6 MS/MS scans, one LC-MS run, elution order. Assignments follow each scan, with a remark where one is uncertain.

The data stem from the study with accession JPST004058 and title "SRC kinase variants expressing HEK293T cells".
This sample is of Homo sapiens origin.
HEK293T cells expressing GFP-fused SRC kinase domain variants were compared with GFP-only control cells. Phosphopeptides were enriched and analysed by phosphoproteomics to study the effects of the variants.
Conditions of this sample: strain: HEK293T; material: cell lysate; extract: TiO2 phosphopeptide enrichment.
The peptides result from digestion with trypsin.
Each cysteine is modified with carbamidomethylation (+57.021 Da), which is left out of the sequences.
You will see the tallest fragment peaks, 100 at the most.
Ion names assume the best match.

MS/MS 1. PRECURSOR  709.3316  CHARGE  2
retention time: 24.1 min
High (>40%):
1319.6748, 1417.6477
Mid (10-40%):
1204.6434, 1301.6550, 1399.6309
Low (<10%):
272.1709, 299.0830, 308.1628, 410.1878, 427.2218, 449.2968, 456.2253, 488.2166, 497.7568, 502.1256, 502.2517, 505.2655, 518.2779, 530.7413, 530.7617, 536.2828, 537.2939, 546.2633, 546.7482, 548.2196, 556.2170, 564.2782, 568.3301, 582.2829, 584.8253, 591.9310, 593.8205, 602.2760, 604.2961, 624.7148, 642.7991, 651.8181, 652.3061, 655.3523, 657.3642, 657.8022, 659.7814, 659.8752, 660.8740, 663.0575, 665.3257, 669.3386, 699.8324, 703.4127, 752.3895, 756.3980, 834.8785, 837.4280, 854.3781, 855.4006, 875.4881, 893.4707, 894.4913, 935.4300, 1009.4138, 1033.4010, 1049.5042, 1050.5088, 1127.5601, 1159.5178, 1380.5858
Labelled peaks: 272.1709 -> y(2), 854.3781 -> y(7), 546.7482 -> y(9)(2+), 651.8181 -> y(11)(2+), 427.2218 -> b(4), 564.2782 -> b(5), 665.3257 -> b(6), 1033.4010 -> b(9), 568.3301 -> y(5)-H3PO4, 655.3523 -> y(6)-H3PO4, 756.3980 -> y(7)-H3PO4, 893.4707 -> y(8)-H3PO4, 497.7568 -> y(9)-H3PO4(2+), 1204.6434 -> y(11)-H3PO4, 308.1628 -> b(3)-H2O, 546.2633 -> b(5)-H2O, 935.4300 -> b(9)-H3PO4, 536.2828 -> a(5), 1417.6477 -> p
Leading candidate: DPLTHTSNS(ph)LPR (confidence 0.55); or DPLTHTS(ph)NSLPR (confidence 0.40)

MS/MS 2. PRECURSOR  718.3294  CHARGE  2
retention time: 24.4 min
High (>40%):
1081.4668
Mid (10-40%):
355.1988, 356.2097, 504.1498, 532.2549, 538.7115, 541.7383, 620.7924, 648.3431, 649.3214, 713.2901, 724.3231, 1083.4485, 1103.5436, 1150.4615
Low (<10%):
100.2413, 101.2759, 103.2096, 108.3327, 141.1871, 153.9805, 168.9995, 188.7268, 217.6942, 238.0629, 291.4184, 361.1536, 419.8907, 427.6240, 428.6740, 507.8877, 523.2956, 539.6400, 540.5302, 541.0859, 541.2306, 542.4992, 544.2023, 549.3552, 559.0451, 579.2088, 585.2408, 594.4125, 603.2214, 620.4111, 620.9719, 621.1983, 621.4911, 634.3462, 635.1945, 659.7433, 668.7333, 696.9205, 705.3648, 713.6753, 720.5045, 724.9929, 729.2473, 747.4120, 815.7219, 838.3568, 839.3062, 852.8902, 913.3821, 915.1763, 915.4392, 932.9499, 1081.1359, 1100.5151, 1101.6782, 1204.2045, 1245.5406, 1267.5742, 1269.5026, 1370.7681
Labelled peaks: 713.2901 -> y(5), 913.3821 -> y(7), 1081.4668 -> y(9), 541.2306 -> y(9)(2+), 1267.5742 -> y(11), 355.1988 -> b(4), 523.2956 -> b(6), 705.3648 -> b(8)-H2O
Leading candidate: APSVPAAEPEY(ph)PK (confidence 0.85)

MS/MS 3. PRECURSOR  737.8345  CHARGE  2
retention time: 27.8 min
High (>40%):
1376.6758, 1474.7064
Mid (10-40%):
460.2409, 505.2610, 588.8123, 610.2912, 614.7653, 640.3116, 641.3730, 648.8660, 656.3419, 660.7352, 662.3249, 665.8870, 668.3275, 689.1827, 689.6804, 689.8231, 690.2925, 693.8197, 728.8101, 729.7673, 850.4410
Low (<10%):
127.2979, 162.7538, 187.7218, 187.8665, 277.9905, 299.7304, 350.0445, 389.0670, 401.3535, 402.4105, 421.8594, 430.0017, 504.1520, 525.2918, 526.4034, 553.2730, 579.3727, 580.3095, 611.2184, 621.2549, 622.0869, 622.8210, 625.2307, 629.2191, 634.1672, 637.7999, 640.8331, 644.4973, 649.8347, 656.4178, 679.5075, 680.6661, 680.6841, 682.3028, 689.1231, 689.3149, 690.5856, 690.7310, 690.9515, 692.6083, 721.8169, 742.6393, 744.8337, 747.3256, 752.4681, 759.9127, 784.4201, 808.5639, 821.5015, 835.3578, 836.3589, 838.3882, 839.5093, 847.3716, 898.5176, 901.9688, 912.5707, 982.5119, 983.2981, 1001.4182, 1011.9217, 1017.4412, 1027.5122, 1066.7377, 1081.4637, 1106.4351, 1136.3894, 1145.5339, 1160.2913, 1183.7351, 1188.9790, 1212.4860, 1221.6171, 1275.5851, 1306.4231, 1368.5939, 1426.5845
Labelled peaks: 640.3116 -> y(5), 850.4410 -> y(7), 1017.4412 -> y(8), 1145.5339 -> y(9), 637.7999 -> y(10)(2+), 625.2307 -> b(5), 835.3578 -> b(7), 752.4681 -> y(7)-H3PO4, 460.2409 -> y(8)-H3PO4(2+), 588.8123 -> y(10)-H3PO4(2+)
Leading candidate: AEEKS(ph)PIS(ph)INVK (confidence 0.90)

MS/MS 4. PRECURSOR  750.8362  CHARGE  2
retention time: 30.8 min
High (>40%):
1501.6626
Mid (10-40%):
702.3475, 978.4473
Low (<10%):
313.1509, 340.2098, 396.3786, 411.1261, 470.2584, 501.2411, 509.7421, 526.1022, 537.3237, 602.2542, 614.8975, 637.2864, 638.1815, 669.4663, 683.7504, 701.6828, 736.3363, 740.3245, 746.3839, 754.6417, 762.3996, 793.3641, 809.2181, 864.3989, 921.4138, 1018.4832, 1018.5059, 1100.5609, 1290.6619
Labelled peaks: 736.3363 -> y(6), 793.3641 -> y(7), 864.3989 -> y(8), 921.4138 -> y(9), 1018.4832 -> y(10), 509.7421 -> y(10)(2+), 637.2864 -> b(6), 537.3237 -> y(5)-H3PO4
Leading candidate: (pyro)-QLEEPGAGTPS(ph)PVR (confidence 0.75); or (pyro)-QLEEPGAGT(ph)PSPVR (confidence 0.15)

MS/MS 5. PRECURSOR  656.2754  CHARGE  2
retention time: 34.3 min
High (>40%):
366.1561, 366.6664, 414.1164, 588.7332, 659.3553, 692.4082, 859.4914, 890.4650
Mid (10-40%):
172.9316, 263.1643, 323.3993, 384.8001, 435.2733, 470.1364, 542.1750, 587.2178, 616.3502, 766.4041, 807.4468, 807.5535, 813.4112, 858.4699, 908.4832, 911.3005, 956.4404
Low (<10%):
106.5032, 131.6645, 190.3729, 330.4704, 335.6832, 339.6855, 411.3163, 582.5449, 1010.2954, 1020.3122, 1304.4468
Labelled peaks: 435.2733 -> y(3), 692.4082 -> y(6), 807.4468 -> y(7), 908.4832 -> y(8), 890.4650 -> y(8)-H2O
Leading candidate: Y(ph)CTDTGVLFR (confidence 0.75); or YCT(ph)DTGVLFR (confidence 0.15)

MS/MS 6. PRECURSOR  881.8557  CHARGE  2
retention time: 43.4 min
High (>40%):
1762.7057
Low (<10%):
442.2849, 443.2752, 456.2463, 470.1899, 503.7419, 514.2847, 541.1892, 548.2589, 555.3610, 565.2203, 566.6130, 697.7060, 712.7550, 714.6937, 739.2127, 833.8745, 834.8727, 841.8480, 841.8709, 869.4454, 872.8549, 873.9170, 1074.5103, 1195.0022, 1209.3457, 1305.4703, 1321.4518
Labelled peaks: 442.2849 -> y(4), 555.3610 -> y(5), 869.4454 -> y(7), 503.7419 -> y(8)(2+), 1321.4518 -> b(9), 739.2127 -> b(5)-H2O, 872.8549 -> p-H2O(2+)
Leading candidate: (pyro)-QWY(ph)ESHY(ph)ALPLGR (confidence 0.80); or (pyro)-QWYES(ph)HY(ph)ALPLGR (confidence 0.05)